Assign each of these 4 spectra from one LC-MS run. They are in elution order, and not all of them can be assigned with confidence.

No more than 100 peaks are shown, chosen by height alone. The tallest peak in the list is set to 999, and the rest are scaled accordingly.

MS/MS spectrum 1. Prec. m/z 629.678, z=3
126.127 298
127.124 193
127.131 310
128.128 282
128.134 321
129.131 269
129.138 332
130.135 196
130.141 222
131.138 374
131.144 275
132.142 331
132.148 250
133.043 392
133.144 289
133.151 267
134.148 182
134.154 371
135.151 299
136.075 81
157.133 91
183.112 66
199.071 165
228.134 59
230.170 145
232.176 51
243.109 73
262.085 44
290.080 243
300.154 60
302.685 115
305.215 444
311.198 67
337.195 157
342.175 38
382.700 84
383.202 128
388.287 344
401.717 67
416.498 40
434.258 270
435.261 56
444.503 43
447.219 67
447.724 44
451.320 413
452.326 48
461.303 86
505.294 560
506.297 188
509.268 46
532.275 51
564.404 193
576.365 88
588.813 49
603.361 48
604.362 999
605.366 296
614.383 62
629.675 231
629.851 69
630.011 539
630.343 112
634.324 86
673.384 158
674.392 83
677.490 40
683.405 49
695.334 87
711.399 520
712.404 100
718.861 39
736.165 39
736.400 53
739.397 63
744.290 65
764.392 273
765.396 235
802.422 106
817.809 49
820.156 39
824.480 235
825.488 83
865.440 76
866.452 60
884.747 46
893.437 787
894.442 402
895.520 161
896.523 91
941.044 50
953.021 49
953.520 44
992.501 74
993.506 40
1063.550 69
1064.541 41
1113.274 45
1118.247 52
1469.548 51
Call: none found

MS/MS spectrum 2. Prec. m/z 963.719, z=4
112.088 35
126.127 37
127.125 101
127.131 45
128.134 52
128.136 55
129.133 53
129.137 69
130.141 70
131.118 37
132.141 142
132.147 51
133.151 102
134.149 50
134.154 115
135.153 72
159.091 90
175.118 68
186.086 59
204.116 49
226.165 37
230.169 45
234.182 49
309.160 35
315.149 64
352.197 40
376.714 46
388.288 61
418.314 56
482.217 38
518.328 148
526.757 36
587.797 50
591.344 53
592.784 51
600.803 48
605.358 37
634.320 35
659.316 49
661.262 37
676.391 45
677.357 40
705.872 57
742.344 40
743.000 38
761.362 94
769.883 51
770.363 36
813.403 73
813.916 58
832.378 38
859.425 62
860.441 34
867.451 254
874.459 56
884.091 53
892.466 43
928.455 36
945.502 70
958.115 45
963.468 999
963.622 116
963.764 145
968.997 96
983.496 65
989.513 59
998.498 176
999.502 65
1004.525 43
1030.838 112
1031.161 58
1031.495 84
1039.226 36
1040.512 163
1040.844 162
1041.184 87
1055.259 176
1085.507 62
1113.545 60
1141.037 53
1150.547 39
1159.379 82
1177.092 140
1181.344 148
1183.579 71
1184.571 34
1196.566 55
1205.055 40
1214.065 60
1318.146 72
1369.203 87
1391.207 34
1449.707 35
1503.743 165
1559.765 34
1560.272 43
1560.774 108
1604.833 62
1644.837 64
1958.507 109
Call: [TMTpro]-GGVYADMWQLQQGQEETSEDTK[TMTpro]PQTMER with an M+1 precursor
Posterior probability: 90%
Fragment annotation: 963.468 = precursor++++ | 867.451 = b6 | 998.498 = b7 | 518.328 = b3 | 132.141 = reporter ion | 134.154 = reporter ion | 133.151 = reporter ion | 127.125 = reporter ion | 761.362 = y6 | 159.091 = Imm-W | 813.403 = y11++ | 135.153 = reporter ion | 130.141 = reporter ion | 129.137 = reporter ion | 175.118 = y1 | 999.502 = b7 M+1 | 1085.507 = y16++ | 128.136 = reporter ion | 129.133 = reporter ion | 1141.037 = y17-NH3++ | 128.134 = reporter ion | 769.883 = y10++ | 132.147 = reporter ion | 134.149 = reporter ion | 127.131 = reporter ion | 1205.055 = y18-NH3++ | 126.127 = reporter ion | 928.455 = y13++ | 112.088 = Imm-R-NH3

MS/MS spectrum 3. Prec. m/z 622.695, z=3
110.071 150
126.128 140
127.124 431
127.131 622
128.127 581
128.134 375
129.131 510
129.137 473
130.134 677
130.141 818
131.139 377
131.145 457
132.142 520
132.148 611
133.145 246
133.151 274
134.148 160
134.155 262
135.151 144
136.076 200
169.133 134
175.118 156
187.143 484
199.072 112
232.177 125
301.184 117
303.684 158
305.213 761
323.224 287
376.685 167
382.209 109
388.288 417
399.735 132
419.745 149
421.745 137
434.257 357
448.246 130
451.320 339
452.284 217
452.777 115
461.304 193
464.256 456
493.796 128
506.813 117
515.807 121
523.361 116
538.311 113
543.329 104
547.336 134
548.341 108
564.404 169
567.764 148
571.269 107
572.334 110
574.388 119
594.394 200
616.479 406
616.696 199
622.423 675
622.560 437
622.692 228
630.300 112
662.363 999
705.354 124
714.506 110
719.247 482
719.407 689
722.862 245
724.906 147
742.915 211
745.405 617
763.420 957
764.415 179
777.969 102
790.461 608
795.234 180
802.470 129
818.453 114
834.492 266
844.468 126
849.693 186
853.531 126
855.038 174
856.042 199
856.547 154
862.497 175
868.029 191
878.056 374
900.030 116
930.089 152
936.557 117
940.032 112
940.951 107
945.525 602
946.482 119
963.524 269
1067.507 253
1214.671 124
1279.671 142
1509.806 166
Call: [TMTpro]-ELDTVTLED[Dehydrated]IK[TMTpro]
Posterior probability: 75%
Lower-ranked matches: [TMTpro]-ELDTVTLE[Dehydrated]DIK[TMTpro] [15%]
Fragment annotation, taking the likeliest candidate: 662.363 = b3 | 763.420 = b4 | 130.141 = reporter ion | 305.213 = cleaved tag | 130.134 = reporter ion | 127.131 = reporter ion | 745.405 = b4-H2O | 132.148 = reporter ion | 790.461 = y4 | 945.525 = b6-H2O | 128.127 = reporter ion | 132.142 = reporter ion | 129.131 = reporter ion | 129.137 = reporter ion | 131.145 = reporter ion | 127.124 = reporter ion | 131.139 = reporter ion | 128.134 = reporter ion | 434.257 = b1 | 451.320 = y1 | 133.151 = reporter ion | 963.524 = b6 | 834.492 = a5 | 134.155 = reporter ion | 133.145 = reporter ion | 622.692 = precursor+++ | 452.284 = y5++ | 616.696 = precursor-H2O+++ | 862.497 = b5 | 564.404 = y2 | 134.148 = reporter ion | 135.151 = reporter ion | 126.128 = reporter ion | 547.336 = b2 | 493.796 = y6-H2O++ | 844.468 = b5-H2O | 543.329 = y7-H2O++

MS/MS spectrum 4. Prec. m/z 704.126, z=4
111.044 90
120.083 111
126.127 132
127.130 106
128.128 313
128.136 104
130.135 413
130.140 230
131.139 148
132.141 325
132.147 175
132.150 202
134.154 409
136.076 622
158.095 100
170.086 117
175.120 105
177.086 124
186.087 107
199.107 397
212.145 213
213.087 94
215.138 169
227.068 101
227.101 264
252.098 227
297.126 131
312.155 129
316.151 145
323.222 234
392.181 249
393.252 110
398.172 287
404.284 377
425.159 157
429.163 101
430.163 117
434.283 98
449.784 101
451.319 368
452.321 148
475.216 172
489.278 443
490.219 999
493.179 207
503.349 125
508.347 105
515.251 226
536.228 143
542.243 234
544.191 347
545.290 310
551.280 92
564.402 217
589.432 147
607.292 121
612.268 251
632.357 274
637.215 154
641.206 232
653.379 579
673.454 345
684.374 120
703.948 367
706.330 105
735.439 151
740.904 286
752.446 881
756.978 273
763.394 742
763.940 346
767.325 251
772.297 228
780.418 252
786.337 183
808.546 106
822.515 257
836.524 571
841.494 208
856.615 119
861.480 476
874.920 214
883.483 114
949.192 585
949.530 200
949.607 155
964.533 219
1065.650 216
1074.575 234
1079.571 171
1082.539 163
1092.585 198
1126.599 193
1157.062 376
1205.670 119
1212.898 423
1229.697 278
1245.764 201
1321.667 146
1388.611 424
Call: [TMTpro]-VVLGYLDDPSEDIQDPVSDK[TMTpro] with an M+1 precursor
Posterior probability: 99%
Fragment annotation: 752.446 = y4 | 136.076 = Imm-Y | 653.379 = y3 | 836.524 = b5 | 130.135 = reporter ion | 134.154 = reporter ion | 404.284 = b1 | 451.319 = y1 | 673.454 = b4 | 132.141 = reporter ion | 128.128 = reporter ion | 392.181 = internal YLD | 542.243 = internal PSEDI | 1074.575 = y7-H2O | 130.140 = reporter ion | 964.533 = y6 | 874.920 = y13++ | 132.150 = reporter ion | 1092.585 = y7 | 132.147 = reporter ion | 949.607 = b6 | 131.139 = reporter ion | 452.321 = y1 M+1 | 126.127 = reporter ion | 312.155 = internal DPV | 503.349 = b2 | 1205.670 = y8 | 127.130 = reporter ion | 128.136 = reporter ion | 429.163 = internal DPSE

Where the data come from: Species sampled: Homo sapiens. Post-mortem spinal cord tissue from C9orf72 ALS patients treated with the antisense oligonucleotide BIIB078, untreated C9orf72 ALS cases and controls was profiled by global proteomics to assess target engagement and proteome changes. Samples were TMT-multiplexed in two batches, each fractionated offline by high-pH reversed-phase chromatography. Sample details: run type: fraction series; material: spinal cord tissue; extract: high-pH reversed-phase peptide fraction; fraction: 62. The protease used was trypsin. The instrument in this experiment was Orbitrap Astral; ions were fragmented by HCD.